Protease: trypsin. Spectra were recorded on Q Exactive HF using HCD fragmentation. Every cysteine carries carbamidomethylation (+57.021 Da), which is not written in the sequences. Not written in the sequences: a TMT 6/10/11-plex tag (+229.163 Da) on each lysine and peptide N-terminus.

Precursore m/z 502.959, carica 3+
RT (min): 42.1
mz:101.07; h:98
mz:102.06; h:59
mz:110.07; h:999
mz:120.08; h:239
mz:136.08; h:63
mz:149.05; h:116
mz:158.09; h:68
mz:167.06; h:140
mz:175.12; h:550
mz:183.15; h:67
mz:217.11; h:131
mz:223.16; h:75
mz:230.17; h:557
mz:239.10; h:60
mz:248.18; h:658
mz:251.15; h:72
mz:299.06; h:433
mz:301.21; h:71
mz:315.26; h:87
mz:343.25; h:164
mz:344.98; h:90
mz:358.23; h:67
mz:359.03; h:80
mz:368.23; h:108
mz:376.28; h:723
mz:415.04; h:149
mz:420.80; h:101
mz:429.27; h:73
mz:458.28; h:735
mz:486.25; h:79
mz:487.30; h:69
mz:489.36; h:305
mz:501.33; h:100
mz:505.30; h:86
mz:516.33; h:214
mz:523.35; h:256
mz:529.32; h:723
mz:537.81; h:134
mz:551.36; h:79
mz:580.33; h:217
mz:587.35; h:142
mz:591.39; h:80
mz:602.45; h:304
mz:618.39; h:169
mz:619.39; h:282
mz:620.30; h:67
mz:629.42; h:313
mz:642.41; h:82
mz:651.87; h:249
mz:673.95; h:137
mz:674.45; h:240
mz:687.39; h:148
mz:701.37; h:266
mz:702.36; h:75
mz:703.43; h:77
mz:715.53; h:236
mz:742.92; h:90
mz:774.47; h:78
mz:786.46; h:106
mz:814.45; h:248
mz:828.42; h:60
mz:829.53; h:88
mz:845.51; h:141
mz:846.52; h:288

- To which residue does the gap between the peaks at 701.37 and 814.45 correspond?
  The gap equals 113.08 and corresponds to leucine or isoleucine (L/I), which has a residue mass of 113.08.

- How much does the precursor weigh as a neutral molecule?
  1505.855 Da [(m/z − 1.00728) × 3].

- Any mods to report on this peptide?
  Yes; oxidation on M9.

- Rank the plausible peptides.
  GLEDGLLGM[Oxidation]K
Posterior probability: 0.95

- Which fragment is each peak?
  y1 +K 376.28, y3 +GM[Oxidation] 580.33, b3 +GLE 529.32, b5 +DG 701.37, b6 +L 814.45, y2-H2O 505.30, y3-CH4SO 516.33, y4-CH4SO 629.42, a3 501.33, a6 786.46, immonium E 102.06, intact tag 230.17

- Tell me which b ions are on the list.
  b3, b5 and b6.

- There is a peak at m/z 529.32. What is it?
  m/z 529.32, ion b3, the first 3 residues (GLE), charge 1+.

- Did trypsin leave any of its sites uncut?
  None were missed.

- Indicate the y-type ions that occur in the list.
  y1 and y3.